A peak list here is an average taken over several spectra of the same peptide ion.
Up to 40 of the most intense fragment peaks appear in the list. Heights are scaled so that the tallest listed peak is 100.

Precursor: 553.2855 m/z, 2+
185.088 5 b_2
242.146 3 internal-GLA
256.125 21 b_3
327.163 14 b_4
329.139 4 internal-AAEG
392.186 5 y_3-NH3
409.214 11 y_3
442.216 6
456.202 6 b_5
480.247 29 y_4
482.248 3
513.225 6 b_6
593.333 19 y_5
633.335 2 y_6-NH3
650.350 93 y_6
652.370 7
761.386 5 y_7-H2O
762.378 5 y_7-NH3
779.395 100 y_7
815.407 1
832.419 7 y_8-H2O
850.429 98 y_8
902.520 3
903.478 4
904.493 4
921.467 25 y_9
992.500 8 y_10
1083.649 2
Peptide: [Acetyl]-AAAAEGLAAYR
Assignment confidence: firm, 99%
Competing matches: -
Modified residues: acetylation on the N-terminus
Explained intensity: 94%

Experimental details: organism=Zea mays. Ion dissociation was performed by CID.